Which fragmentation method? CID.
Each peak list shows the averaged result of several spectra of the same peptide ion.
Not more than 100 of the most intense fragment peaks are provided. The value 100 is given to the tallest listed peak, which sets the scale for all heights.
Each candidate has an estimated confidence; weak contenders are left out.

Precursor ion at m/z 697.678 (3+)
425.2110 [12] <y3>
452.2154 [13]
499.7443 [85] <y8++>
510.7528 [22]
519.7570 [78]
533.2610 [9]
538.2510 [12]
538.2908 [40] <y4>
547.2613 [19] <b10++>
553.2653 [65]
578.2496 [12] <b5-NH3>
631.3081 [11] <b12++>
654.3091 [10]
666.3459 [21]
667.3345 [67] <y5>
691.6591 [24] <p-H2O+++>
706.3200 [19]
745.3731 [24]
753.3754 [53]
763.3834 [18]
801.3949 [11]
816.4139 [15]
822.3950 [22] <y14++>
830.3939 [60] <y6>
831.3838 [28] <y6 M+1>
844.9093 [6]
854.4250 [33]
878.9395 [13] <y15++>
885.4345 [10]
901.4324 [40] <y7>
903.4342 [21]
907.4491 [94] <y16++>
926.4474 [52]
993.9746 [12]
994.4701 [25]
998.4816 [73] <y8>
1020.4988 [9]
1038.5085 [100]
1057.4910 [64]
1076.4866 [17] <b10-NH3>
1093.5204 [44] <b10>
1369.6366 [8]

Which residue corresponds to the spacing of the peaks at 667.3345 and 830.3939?
A difference of 163.0594 is observed; it matches tyrosine (Y), residue mass 163.0633.

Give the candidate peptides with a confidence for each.
  NYGLFKPDGTPAYELSYR (99%)

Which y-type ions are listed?
y3, y4, y5, y6, y7, y8, y14, y15 and y16.

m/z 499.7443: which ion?
The peak at m/z 499.7443 is assigned to y8++, which represents the last 8 residues (PAYELSYR), charge 2+.

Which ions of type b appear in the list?
b10 and b12.